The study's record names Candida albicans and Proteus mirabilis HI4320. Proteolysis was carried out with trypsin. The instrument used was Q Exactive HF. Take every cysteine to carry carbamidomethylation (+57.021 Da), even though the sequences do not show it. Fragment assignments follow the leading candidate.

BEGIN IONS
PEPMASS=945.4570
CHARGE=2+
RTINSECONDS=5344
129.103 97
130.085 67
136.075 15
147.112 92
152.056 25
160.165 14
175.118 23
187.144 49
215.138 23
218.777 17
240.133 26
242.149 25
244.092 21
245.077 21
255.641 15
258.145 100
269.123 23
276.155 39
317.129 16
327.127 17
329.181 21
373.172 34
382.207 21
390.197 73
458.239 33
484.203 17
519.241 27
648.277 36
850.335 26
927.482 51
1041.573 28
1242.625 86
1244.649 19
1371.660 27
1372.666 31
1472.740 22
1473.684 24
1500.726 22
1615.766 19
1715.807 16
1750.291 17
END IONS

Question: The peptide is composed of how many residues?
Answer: Length: 17 residues.

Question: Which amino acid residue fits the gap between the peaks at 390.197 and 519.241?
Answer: A gap of 129.044 fits glutamate (E), residue mass 129.043.

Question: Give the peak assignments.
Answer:
147.112,y1 +K
276.155,y2 +E
390.197,y3 +N
519.241,y4 +E
648.277,y5 +E
850.335,y7 +SD
242.149,b3 +GAL
329.181,b4 +S
927.482,b9
1242.625,b12 +LSD
1371.660,b13 +E
1500.726,b14 +E
129.103,y1-H2O
130.085,y1-NH3
258.145,y2-H2O
373.172,y3-NH3
1473.684,y12-NH3
382.207,b5-H2O
244.092,int(EN)
245.077,int(DE)
1372.666,b13 isotope

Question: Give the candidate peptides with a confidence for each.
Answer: GALSALREELSDEENEK - very high

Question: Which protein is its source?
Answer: Chaperone (PMI1097, B4ETM9, Proteus mirabilis), residues 169 to 185.

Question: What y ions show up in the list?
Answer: y1, y2, y3, y4, y5 and y7.

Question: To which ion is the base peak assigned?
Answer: The peak at m/z 258.145 is assigned to y2-H2O, which represents the last 2 residues (EK), charge 1+ after loss of water.

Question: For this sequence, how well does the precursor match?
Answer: theoretical_mz=945.4580; error=-1.0 ppm.